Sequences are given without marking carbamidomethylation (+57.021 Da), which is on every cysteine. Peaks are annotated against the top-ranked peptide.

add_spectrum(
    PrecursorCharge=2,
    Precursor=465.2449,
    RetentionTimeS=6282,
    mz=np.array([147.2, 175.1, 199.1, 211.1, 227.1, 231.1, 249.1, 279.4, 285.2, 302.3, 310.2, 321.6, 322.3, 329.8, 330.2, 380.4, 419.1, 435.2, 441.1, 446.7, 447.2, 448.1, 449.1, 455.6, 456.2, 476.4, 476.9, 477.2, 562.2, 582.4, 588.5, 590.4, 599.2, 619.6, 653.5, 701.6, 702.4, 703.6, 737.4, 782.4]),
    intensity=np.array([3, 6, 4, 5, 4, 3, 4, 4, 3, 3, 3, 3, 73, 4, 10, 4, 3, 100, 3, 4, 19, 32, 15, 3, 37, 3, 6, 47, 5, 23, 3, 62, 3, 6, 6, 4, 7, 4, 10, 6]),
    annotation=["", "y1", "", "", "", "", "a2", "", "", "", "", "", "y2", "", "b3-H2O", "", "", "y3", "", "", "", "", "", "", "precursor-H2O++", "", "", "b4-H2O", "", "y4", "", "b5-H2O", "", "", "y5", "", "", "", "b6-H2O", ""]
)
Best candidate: EFAFLFR (confident)
Elemental formula: C47H64N10O10; Protein match: PH domain-containing protein (AB1Y20_015106, A0AB34JZF2); Position in protein: 413-419; Residues whose order the peaks leave open: E1-F2

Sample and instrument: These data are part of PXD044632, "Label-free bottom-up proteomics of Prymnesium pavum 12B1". Species of origin: Prymnesium parvum. Conditions of this sample: strain: 12B1; material: lyophilized cell pellet; extract: tryptic peptides (urea/SDS lysate). Proteolysis: trypsin. MS instrument: Orbitrap Fusion | fragmentation: CID. Low-resolution MS/MS; allow 0.5 m/z on fragment masses.